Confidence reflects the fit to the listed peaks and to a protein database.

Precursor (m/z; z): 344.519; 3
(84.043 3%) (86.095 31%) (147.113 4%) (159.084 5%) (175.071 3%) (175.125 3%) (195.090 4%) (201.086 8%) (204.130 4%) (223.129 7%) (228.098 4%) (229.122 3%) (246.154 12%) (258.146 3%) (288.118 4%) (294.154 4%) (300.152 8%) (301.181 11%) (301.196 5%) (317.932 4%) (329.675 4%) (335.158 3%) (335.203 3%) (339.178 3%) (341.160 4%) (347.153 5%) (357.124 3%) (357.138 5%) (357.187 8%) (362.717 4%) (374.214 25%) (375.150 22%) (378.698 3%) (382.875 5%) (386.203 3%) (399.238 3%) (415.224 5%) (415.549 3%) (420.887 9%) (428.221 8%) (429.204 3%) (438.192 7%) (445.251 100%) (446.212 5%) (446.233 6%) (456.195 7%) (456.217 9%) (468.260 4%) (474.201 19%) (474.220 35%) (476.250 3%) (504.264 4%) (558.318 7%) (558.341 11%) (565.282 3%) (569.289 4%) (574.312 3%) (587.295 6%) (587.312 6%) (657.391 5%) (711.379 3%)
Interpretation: SSAEVIAQAR (confidence 0.99)
Molecular formula: C42H74N14O16
Explained intensity: 61%
Backbone bonds with an ion: 6 of 9
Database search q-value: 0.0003
Protein match: Dihydropyrimidinase-related protein 2 (DPYSL2, Q16555)
Organism: Homo sapiens
Precursor neutral mass: 1030.535 Da
Order taken from the database: A3-E4, A9-R10
What each peak is: immonium E-H2O (84.043) | immonium L/I (86.095) | b(2) (175.071) | internal-AE (201.086) | y(4)++ (223.129) | b(3)-H2O (228.098) | y(2) (246.154) | internal-SAE (288.118) | internal-AEV (300.152) | a(4) (347.153) | b(4)-H2O (357.138) | y(3)-NH3 (357.187) | y(3) (374.214) | b(4) (375.150) | y(4)-NH3 (428.221) | y(4) (445.251) | b(5) (474.220) | y(5) (558.341) | b(6)-H2O (569.289) | b(6) (587.295)

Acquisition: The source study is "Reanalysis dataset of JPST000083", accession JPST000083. Material from Homo sapiens was analysed. Sample details: strain: 414C2 induced pluripotent stem cell line; material: cells. The sample was digested using trypsin. Source instrument: TripleTOF 5600.